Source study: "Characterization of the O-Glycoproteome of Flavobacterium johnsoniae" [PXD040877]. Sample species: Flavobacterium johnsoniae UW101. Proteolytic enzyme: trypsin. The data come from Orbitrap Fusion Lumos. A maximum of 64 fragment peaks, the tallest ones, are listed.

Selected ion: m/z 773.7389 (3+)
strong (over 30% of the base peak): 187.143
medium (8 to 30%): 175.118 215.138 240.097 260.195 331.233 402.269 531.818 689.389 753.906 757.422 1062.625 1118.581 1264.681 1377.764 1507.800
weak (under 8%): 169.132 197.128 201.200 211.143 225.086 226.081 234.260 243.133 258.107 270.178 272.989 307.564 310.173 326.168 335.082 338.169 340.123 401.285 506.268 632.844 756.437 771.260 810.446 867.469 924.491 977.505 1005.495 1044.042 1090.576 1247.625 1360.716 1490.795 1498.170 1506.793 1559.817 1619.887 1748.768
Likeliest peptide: TLEQNNLEISDLRDIYAALK [almost certain, 99%]
Modifications: none; Calculated mass: 2318.2118 Da; Share of listed intensity explained: 65%; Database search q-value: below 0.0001; Taxon: Flavobacterium johnsoniae; Measured neutral mass: 2318.195 Da; Stretches of unproven order: T1-L2, E3-Q4, S10-D11, L12-Y16, L19-K20
Fragment annotation: 187.14 a2, 197.13 b2-H2O, 215.14 b2, 240.10 internal-EQ-H2O, 243.13 internal-LE, 258.11 internal-EQ, 260.20 y2, 326.17 b3-H2O, 331.23 y3, 402.27 y4, 531.82 y9²⁺, 632.84 y11²⁺, 689.39 y12²⁺, 753.91 y13²⁺, 810.45 y14²⁺, 867.47 y15²⁺, 924.49 y16²⁺, 1044.04 y18-H2O²⁺, 1062.63 y9, 1264.68 y11, 1377.76 y12, 1506.79 y13, 1507.80 y13 13C, 1619.89 y14